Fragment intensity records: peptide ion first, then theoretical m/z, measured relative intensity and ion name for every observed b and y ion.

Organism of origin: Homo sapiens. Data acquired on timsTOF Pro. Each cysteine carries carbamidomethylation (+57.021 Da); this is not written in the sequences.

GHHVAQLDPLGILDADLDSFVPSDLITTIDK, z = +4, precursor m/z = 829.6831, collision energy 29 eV
[
534.783 | 52 <b10++>
551.803 | 40 <y10++>
577.319 | 57 <y5>
601.337 | 100 <y11++>
619.836 | 82 <b12++>
690.403 | 54 <y6>
803.487 | 22 <y7>
858.422 | 63 <b8>
1005.546 | 33 <y9>
1058.029 | 70 <b20++>
1102.599 | 14 <y10>
1107.563 | 46 <b21++>
1201.667 | 35 <y11>
1238.664 | 61 <b12>
]

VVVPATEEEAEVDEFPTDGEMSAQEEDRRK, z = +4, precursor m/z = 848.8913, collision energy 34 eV
[
199.144 | 54 <b2>
298.213 | 18 <b3>
466.302 | 29 <b5>
567.350 | 13 <b6>
625.301 | 27 <y10++>
689.823 | 7 <y11++>
696.393 | 34 <b7>
718.333 | 24 <y12++>
775.847 | 18 <y13++>
825.435 | 21 <b8>
826.371 | 52 <y14++>
874.897 | 100 <y15++>
948.431 | 26 <y16++>
954.478 | 8 <b9>
1012.953 | 95 <y17++>
1025.515 | 23 <b10>
1070.466 | 58 <y18++>
1120.000 | 33 <y19++>
1154.558 | 16 <b11>
1184.521 | 3 <y20++>
1220.040 | 33 <y21++>
1253.626 | 18 <b12>
]

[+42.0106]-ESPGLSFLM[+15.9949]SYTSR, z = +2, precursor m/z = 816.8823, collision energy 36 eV
[
613.283 | 43 <b6>
613.294 | 65 <y5>
760.329 | 56 <y6>
760.351 | 100 <b7>
873.413 | 13 <y7>
873.435 | 29 <b8>
1020.471 | 40 <b9>
1020.482 | 36 <y8>
]

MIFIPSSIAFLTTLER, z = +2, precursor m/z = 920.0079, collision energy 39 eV
[
245.132 | 55 <b2>
392.200 | 100 <b3>
417.246 | 45 <y3>
505.284 | 96 <b4>
518.293 | 78 <y4>
619.341 | 60 <y5>
689.369 | 72 <b6>
776.401 | 18 <b7>
879.493 | 44 <y7>
889.485 | 36 <b8>
950.531 | 46 <y8>
1063.615 | 29 <y9>
1150.647 | 57 <y10>
1237.679 | 55 <y11>
1334.731 | 45 <y12>
]

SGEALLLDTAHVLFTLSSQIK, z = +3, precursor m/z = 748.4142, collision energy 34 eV
[
274.103 | 60 <b3>
345.140 | 94 <b4>
458.225 | 58 <b5>
462.263 | 81 <y8++>
554.785 | 77 <b11++>
562.320 | 23 <y5>
571.309 | 50 <b6>
604.320 | 56 <b12++>
636.869 | 75 <y11++>
672.388 | 46 <y12++>
675.404 | 80 <y6>
684.393 | 15 <b7>
776.451 | 33 <y7>
780.425 | 55 <y14++>
836.967 | 79 <y15++>
884.978 | 68 <b17++>
893.509 | 26 <y16++>
923.520 | 22 <y8>
950.051 | 73 <y17++>
985.570 | 100 <y18++>
1036.604 | 39 <y9>
1050.091 | 55 <y19++>
1078.602 | 30 <y20++>
1207.632 | 27 <b12>
1272.731 | 31 <y11>
]

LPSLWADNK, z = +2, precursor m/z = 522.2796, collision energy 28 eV
[
211.144 | 51 <b2>
411.260 | 40 <b4>
633.299 | 38 <y5>
783.404 | 42 <b7>
833.415 | 100 <y7>
]

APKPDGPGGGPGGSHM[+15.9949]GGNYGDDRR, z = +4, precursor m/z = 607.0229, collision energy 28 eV
[
332.177 | 29 <b7++>
389.198 | 53 <b9++>
394.245 | 25 <b4>
494.746 | 28 <b12++>
509.272 | 28 <b5>
523.257 | 65 <b13++>
566.293 | 21 <b6>
647.273 | 26 <y11++>
663.346 | 49 <b7>
777.389 | 100 <b9>
824.848 | 77 <y16++>
881.869 | 36 <y18++>
988.485 | 25 <b12>
1045.506 | 9 <b13>
]

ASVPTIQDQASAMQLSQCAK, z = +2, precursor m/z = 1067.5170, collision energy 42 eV
[
378.181 | 71 <y3>
456.245 | 70 <b5>
506.239 | 68 <y4>
569.329 | 56 <b6>
593.271 | 44 <y5>
697.388 | 47 <b7>
706.355 | 71 <y6>
812.415 | 71 <b8>
834.414 | 43 <y7>
940.473 | 61 <b9>
965.454 | 16 <y8>
1011.511 | 46 <b10>
1036.491 | 51 <y9>
1098.543 | 52 <b11>
1123.523 | 100 <y10>
1194.561 | 35 <y11>
1300.620 | 48 <b13>
1565.705 | 14 <y14>
]

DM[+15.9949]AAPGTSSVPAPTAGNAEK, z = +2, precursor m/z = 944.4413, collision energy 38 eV
[
334.107 | 53 <b3>
405.144 | 49 <b4>
559.218 | 24 <b6>
589.294 | 42 <y6>
660.266 | 41 <b7>
747.298 | 18 <b8>
787.394 | 72 <y8>
834.330 | 36 <b9>
858.432 | 41 <y9>
933.398 | 100 <b10>
955.484 | 37 <y10>
1101.488 | 21 <b12>
1141.585 | 15 <y12>
1228.617 | 33 <y13>
1483.739 | 20 <y16>
1554.776 | 31 <y17>
]

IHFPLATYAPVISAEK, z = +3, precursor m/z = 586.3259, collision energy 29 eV
[
372.219 | 100 <y7++>
646.377 | 39 <y6>
679.393 | 52 <b6>
743.430 | 53 <y7>
814.467 | 35 <y8>
822.443 | 71 <y15++>
]

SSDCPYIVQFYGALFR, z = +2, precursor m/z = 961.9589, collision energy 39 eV
[
547.182 | 84 <b5>
563.330 | 67 <y5>
710.245 | 19 <b6>
726.393 | 35 <y6>
823.329 | 68 <b7>
873.462 | 62 <y7>
922.398 | 74 <b8>
1001.520 | 43 <y8>
1050.456 | 100 <b9>
1100.589 | 34 <y9>
1213.673 | 36 <y10>
]